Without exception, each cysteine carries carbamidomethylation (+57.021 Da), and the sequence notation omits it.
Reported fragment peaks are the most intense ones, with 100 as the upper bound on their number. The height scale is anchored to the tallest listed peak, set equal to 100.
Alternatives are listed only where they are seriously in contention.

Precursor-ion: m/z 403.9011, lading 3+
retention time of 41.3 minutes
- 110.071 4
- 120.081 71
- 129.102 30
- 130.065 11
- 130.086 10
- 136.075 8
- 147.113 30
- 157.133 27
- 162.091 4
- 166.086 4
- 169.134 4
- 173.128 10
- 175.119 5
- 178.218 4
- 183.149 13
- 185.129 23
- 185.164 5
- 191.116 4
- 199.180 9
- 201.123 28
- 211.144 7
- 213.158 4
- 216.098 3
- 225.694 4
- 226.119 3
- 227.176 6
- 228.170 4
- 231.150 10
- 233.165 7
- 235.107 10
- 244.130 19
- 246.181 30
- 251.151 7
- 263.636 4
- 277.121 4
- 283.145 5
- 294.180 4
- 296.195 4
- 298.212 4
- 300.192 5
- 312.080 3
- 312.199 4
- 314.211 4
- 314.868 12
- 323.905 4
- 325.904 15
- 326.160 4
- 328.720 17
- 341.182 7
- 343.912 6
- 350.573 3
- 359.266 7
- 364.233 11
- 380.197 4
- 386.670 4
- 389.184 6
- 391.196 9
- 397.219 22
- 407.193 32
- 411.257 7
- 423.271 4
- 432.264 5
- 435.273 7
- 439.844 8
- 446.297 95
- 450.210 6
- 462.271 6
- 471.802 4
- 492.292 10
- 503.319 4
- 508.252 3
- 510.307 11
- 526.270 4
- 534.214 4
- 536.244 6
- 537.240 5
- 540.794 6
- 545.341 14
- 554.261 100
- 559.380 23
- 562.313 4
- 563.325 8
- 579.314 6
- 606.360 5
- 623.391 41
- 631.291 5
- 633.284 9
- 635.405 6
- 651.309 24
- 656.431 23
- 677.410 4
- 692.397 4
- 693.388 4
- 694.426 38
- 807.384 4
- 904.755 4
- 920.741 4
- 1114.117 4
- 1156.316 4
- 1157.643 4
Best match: KDYFPISLVK, 99%
Modifications: none | Monoisotopic mass: 1208.6805 Da | Error: +0.8 ppm | Measured neutral mass: 1208.681 Da
Ion assignments: 147.11 -> y(1), 246.18 -> y(2), 359.27 -> y(3), 446.30 -> y(4), 559.38 -> y(5), 656.43 -> y(6), 328.72 -> y(6)(2+), 244.13 -> b(2), 407.19 -> b(3), 554.26 -> b(4), 651.31 -> b(5), 326.16 -> b(5)(2+), 129.10 -> y(1)-H2O, 130.09 -> y(1)-NH3, 228.17 -> y(2)-H2O, 226.12 -> b(2)-H2O, 389.18 -> b(3)-H2O, 536.24 -> b(4)-H2O, 173.13 -> internal IS-CO, 183.15 -> internal PI-CO, 185.16 -> internal LV-CO, 201.12 -> internal IS, 211.14 -> internal PI, 213.16 -> internal LV, 300.19 -> internal SLV, 411.26 -> internal PISL, 120.08 -> immonium F, 136.08 -> immonium Y

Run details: Sample details: run type: standard. Which fragmentation method? HCD. No biological sample was used; the peptides were synthesised.